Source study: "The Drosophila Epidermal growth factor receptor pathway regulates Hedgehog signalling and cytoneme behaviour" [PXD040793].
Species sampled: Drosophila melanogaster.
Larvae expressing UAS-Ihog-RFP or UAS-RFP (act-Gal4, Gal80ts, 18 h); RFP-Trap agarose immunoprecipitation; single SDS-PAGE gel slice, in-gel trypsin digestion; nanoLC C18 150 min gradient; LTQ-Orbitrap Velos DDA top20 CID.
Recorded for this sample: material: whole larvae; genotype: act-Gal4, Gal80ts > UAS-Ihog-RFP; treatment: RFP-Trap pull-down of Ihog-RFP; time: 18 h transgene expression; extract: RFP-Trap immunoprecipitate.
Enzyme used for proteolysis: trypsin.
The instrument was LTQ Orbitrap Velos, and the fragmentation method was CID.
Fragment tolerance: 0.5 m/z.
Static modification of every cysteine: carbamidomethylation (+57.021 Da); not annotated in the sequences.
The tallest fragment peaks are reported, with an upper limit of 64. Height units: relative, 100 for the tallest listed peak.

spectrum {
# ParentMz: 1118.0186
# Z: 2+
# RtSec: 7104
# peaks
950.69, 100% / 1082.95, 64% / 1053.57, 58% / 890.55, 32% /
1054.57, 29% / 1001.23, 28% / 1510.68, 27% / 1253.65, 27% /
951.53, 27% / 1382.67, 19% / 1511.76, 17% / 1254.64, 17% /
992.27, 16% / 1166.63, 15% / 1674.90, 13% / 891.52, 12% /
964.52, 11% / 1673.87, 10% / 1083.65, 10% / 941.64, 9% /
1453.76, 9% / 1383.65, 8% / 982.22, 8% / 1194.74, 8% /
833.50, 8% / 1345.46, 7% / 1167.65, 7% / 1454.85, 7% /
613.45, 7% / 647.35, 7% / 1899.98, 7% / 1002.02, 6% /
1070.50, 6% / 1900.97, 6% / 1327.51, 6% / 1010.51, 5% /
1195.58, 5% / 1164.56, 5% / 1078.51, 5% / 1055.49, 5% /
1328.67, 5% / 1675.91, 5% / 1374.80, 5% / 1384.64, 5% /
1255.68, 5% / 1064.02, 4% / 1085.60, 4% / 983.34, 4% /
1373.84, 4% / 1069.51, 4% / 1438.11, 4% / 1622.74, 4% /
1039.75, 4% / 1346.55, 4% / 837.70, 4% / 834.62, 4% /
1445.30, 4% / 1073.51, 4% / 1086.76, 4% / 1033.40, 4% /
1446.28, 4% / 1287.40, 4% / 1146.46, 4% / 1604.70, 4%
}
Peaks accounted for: y5 = 613.45, y7 +GY = 833.50, y8 +G = 890.55, y9 +Y = 1053.57, y10 +I = 1166.63, y11 +S = 1253.65, y12 +E = 1382.67, y13 +A = 1453.76, y14 +G = 1510.68, y15 +Y = 1673.87, y17 +PE = 1899.98, y17++ = 950.69, y18++ +T = 1001.23, b10 = 1069.51, b15 = 1622.74, y17-H2O++ = 941.64, y18-H2O++ = 992.27, b9-H2O = 964.52, b11-H2O = 1164.56, b15-H2O = 1604.70, y7 13C = 834.62, y8 13C = 891.52, y9 13C = 1054.57, y10 13C = 1167.65, y11 13C = 1254.64, y12 13C = 1383.65, y13 13C = 1454.85, y14 13C = 1511.76, y15 13C = 1674.90, y17 13C = 1900.97
Assignment: SFTPEYGAESIYGGYYFGVK
Confidence: near certain, 99%
Monoisotopic mass: 2234.0208 Da
Backbone bonds with an ion: 12 of 19
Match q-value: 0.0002
Order not fixed by the main ion series: S1-F2, P4-E5, G14-Y15, Y16-K20